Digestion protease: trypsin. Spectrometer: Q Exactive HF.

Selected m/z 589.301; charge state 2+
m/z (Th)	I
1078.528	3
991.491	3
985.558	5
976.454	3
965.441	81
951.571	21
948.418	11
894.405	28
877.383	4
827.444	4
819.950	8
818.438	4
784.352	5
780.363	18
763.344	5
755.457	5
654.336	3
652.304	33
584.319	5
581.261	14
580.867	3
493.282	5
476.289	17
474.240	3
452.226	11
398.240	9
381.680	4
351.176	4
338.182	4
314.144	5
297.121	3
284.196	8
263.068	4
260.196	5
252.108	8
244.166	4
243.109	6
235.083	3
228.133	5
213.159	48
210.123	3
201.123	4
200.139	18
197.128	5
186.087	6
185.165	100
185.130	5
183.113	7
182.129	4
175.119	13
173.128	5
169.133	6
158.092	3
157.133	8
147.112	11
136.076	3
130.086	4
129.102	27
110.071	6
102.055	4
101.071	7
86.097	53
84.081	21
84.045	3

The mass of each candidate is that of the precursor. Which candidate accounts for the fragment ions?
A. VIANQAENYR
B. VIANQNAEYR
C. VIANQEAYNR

Choice A, VIANQAENYR. b and y ions matched in the spectrum: 12 for A, 10 for B and 10 for C.

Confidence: 99%
Annotated peaks: 84.05 is E-H2O immonium, 86.10 is L/I immonium, 101.07 is Q immonium, 102.06 is E immonium, 136.08 is Y immonium, 157.13 is int. IA-CO, 158.09 is y1-NH3, 175.12 is y1, 185.13 is int. IA, 185.17 is a2, 186.09 is int. AN, 213.16 is b2, 243.11 is int. NQ, 284.20 is b3, 314.14 is int. ANQ, 338.18 is y2, 381.68 is y6-H2O^2+, 398.24 is b4, 452.23 is y3, 581.26 is y4, 652.30 is y5, 780.36 is y6, 877.38 is y7-NH3, 894.41 is y7, 948.42 is y8-NH3, 965.44 is y8, 1078.53 is y9